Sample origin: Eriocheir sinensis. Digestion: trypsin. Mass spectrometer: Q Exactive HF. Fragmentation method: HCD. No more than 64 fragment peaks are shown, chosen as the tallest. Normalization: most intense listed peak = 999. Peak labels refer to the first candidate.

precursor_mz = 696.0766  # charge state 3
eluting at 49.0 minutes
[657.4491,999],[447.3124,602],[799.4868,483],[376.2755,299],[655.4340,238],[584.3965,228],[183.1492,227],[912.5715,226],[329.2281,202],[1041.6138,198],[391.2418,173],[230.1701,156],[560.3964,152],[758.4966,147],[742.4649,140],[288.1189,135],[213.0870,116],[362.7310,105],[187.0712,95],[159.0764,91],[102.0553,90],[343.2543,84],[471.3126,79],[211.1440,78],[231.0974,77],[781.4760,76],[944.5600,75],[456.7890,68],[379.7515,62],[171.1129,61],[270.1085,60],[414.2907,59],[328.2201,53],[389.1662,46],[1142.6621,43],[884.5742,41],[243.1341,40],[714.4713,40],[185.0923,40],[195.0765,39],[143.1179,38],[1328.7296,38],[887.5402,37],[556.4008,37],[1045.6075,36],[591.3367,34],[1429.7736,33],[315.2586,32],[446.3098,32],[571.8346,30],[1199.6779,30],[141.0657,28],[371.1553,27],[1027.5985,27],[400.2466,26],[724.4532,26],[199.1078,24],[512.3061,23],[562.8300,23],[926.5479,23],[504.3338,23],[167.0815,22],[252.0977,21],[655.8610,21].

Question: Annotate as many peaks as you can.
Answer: y1 +K[+229.1629] (376.2755), y2 +A (447.3124), y3 +I (560.3964), y4 +P (657.4491), y4^2 (329.2281), y5 +T (758.4966), y5^2 (379.7515), y6 +E (887.5402), y7 +G (944.5600), y8 +T (1045.6075), b1 +[+229.1629]-I (343.2543), b2 +A (414.2907), b3 +G (471.3126), b4 +L (584.3965), b5 +A (655.4340), b6 +S (742.4649), b7 +G (799.4868), b8 +L (912.5715), b9 +E (1041.6138), b10 +T (1142.6621), b11 +G (1199.6779), b12 +E (1328.7296), b13 +T (1429.7736), y7-H2O (926.5479), y8-H2O (1027.5985), b6-H2O (724.4532), b7-H2O (781.4760), a1 (315.2586), a4 (556.4008), a6 (714.4713), a8 (884.5742), AS-H2O internal (141.0657), GL-CO internal (143.1179), AS internal (159.0764), GL internal (171.1129), PI-CO internal (183.1492), GE internal (187.0712), TP internal (199.1078), PI internal (211.1440), ET-H2O internal (213.0870), ET internal (231.0974), LE internal (243.1341), ETG-H2O internal (270.1085), ETG internal (288.1189), TGET internal (389.1662), imm. E (102.0553), whole tag (230.1701)

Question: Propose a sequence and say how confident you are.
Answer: {"[+229.1629]-IAGLASGLETGETPIAK[+229.1629]": "99%"}

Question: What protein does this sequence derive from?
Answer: Sodium/potassium-transporting ATPase subunit alpha (R4VGQ9), residues 284 to 300.